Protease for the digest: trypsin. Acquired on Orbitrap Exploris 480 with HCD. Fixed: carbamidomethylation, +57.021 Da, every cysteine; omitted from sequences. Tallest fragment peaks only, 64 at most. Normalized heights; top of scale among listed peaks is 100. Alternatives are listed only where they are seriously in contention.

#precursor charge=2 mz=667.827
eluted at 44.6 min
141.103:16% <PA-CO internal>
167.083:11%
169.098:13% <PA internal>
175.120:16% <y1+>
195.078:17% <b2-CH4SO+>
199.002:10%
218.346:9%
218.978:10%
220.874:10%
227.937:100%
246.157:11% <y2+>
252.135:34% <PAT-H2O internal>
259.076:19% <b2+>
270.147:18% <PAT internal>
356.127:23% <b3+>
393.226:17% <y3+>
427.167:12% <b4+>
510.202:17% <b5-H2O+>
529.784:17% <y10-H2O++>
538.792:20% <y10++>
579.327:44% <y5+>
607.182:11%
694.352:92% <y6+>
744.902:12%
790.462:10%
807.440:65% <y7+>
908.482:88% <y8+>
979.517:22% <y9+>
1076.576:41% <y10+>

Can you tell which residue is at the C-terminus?
That is arginine (R).

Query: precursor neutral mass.
1333.639 Da, where the mass equals 2 times (m/z − 1.00728).

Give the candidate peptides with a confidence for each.
(pyro)-QM(ox)PATIDSVFAR, near certain, 99%

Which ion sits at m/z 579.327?
m/z 579.327 is y5+: the last 5 residues (SVFAR), charge 1+.

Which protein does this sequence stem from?
Nebulette isoform X2 (Nebl, A0AAX6REK6, Heterocephalus glaber), residues 105 to 116 (other genes whose proteins hold it: 1).

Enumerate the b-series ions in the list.
b2, b3 and b4.